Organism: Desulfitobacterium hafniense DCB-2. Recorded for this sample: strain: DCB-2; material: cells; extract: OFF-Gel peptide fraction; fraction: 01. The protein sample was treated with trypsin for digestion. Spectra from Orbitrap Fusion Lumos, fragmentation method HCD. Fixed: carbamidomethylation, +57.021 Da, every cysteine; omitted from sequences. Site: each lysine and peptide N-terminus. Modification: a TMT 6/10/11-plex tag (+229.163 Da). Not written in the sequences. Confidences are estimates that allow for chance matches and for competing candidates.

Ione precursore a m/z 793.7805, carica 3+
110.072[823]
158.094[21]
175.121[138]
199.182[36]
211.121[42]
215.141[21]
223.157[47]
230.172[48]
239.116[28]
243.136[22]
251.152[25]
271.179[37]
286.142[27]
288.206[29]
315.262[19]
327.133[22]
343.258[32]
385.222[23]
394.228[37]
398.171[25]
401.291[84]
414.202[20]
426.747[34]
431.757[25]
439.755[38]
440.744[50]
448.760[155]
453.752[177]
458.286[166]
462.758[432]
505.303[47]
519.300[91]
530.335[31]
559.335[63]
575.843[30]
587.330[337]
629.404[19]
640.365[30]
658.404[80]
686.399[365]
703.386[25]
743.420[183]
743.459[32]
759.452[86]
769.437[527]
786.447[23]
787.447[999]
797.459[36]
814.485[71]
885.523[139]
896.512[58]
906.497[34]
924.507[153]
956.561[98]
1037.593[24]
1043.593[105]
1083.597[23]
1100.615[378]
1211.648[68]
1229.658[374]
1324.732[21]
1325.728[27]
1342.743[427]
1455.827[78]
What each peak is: imm(H) 110.072, y1-17 158.094, y1 175.121, internal-TH-28 211.121, internal-IE-28 215.141, internal-HI-28 223.157, whole tag 230.172, internal-TH 239.116, internal-IE 243.136, internal-HI 251.152, y2-17 271.179, internal-GVE 286.142, y2 288.206, a1 315.262, b1 343.258, y3 401.291, internal-QGVE 414.202, b6-18^2+ 453.752, b2 458.286, b6^2+ 462.758, b7^2+ 519.300, y4 530.335, a3 559.335, b8^2+ 575.843, b3 587.330, y5 629.404, b9^2+ 640.365, a4 658.404, b4 686.399, b11-18^2+ 703.386, a5 759.452, b5-18 769.437, b5 787.447, y7-17 797.459, y7 814.485, y8 885.523, a6 896.512, b6-18 906.497, b6 924.507, y9 956.561, b7 1037.593, y10 1043.593, y11-17 1083.597, y11 1100.615, y12-18 1211.648, y12 1229.658, y13-18 1324.732, y13-17 1325.728, y13 1342.743, y14 1455.827
Peptide: LDEVTHIIEGSAAQGVEILR (confident, 99%)
Chemical formula: C101[13C]4H176N27[15N]O34 | Monoisotopic mass: 2378.3008 Da | Precursor mass error: +7.9 ppm | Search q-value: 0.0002 | Taxon: Desulfitobacterium hafniense | Residues whose order the peaks leave open: Q14-G15